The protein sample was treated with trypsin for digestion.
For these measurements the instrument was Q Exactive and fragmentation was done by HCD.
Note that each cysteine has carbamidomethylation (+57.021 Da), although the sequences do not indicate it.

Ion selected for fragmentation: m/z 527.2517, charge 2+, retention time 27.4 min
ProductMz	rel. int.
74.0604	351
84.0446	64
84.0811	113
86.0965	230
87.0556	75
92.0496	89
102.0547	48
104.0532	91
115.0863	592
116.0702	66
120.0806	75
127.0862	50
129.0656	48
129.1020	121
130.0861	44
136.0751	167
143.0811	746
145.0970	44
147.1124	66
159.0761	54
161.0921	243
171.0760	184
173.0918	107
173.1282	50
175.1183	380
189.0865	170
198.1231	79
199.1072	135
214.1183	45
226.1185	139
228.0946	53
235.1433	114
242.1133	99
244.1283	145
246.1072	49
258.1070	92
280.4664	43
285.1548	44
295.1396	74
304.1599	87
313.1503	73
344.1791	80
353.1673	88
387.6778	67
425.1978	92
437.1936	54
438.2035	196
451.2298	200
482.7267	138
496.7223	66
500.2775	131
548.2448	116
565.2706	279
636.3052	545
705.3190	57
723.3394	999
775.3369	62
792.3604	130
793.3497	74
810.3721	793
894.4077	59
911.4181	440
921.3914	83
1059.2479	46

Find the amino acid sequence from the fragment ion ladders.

From precursor m/z 527.2517 and charge 2+, the neutral mass comes to 1052.489 Da.

Series: y; read from: C-terminus; start: water plus a proton (19.018):
y1 175.1183: +156.1005 = R
y2 304.1599: +129.0416 = E
y3 451.2298: +147.0699 = F
y4 565.2706: +114.0408 = N
y5 636.3052: +71.0346 = A
y6 723.3394: +87.0342 = S
y7 810.3721: +87.0327 = S
y8 911.4181: +101.0460 = T
MH+ exceeds the last y ion by 142.08, corresponding to maybe A + A

b series | from N-terminus | start H+ (1.007):
b2 143.0811: +142.0738 = maybe A + A
b3 244.1283: +101.0472 = T

Reading, N- to C-terminus: <142.0738>TSSANFER (unresolved stretches are given as masses).

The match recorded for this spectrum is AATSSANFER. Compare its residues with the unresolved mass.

142.0738 = AA (calculated 142.074)
Whole peptide: calculated 1052.489 Da, measured 1052.489.

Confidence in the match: confident
Explained peaks: 175.1183 y1 +R, 304.1599 y2 +E, 451.2298 y3 +F, 565.2706 y4 +N, 636.3052 y5 +A, 723.3394 y6 +S, 810.3721 y7 +S, 911.4181 y8 +T, 143.0811 b2 +AA, 244.1283 b3 +T, 548.2448 y4-NH3, 353.1673 y6-H2O++, 792.3604 y7-H2O, 793.3497 y7-NH3, 482.7267 y9-H2O++, 226.1185 b3-H2O, 313.1503 b4-H2O, 115.0863 a2, 145.0970 int(AT-CO), 159.0761 int(SA), 161.0921 int(TS-CO), 171.0760 int(TS-H2O), 173.0918 int(AT), 189.0865 int(TS), 246.1072 int(SSA), 74.0604 imm. T, 84.0446 imm. E-H2O, 87.0556 imm. N, 102.0547 imm. E, 120.0806 imm. F